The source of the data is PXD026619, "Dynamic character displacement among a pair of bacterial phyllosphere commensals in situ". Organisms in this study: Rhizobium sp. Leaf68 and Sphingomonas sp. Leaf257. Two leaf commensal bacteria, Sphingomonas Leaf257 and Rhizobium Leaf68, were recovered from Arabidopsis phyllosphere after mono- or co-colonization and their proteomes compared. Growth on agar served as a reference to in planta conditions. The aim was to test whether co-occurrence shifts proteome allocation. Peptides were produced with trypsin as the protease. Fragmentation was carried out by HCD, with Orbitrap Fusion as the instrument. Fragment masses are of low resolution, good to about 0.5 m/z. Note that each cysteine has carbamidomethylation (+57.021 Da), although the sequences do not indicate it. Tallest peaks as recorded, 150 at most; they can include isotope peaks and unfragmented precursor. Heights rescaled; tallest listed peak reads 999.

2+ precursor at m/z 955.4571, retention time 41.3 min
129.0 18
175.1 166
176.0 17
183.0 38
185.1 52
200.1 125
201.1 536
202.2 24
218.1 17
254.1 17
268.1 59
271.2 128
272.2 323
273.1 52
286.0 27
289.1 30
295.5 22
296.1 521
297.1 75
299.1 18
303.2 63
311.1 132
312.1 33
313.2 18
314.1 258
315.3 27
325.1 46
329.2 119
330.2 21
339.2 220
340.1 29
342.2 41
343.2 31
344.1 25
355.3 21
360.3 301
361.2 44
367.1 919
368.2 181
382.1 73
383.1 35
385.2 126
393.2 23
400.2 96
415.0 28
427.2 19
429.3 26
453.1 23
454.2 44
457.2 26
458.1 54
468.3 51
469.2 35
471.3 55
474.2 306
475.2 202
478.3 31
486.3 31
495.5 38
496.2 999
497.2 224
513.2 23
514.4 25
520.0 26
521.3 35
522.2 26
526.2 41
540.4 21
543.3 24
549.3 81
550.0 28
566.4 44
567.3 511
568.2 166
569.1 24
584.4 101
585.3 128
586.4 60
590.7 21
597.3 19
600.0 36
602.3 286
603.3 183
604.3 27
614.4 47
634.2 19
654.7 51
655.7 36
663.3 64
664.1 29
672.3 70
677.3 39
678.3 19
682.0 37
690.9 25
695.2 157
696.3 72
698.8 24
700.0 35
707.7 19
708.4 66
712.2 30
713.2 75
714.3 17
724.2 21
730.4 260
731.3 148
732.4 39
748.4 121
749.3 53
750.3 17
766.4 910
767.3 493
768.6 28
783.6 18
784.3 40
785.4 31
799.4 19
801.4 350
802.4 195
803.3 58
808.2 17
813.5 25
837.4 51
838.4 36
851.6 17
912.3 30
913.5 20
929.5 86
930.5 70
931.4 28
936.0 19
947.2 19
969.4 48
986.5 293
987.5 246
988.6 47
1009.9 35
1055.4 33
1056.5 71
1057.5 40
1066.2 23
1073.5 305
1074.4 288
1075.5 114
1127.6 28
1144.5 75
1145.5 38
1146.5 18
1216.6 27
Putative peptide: [Gln->pyro-Glu]-QALAEAQAASGQAQQNGQR
Posterior probability: 0.99
Theoretical neutral mass: 1908.9038 Da | Error: -2.2 ppm | Bonds covered: 17 of 18 | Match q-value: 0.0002 | Observed mass: 1908.900 Da | Residues the ladder does not order: Q1-A2
Annotation: 496.2 [b(5)], 367.1 [b(4)], 766.4 [b(8)], 296.1 [b(3)], 567.3 [b(6)], 767.3 [b(8) M+1], 801.4 [y(7)], 474.2 [y(4)], 1073.5 [y(10)], 360.3 [y(3)], 986.5 [y(9)], 602.3 [y(5)], 730.4 [y(6)], 497.2 [b(5) M+1], 339.2 [a(4)], 802.4 [y(7) M+1], 368.2 [b(4) M+1], 568.2 [b(6) M+1], 175.1 [y(1)], 695.2 [b(7)], 731.3 [y(6) M+1], 585.3 [y(5)-NH3], 748.4 [b(8)-H2O], 584.4 [y(5)-H2O], 929.5 [y(8)], 549.3 [b(6)-H2O], 1144.5 [y(11)], 696.3 [b(7) M+1], 1056.5 [y(10)-NH3], 303.2 [y(2)], 586.4 [y(5)-NH3 M+1], 268.1 [a(3)], 468.3 [a(5)], 837.4 [b(9)], 361.2 [y(3) M+1], 342.2 [y(3)-H2O], 1057.5 [y(10)-NH3 M+1], 677.3 [b(7)-H2O], 1145.5 [y(11) M+1], 183.0 [b(2)], 838.4 [b(9) M+1], 478.3 [b(5)-H2O], 1127.6 [y(11)-NH3]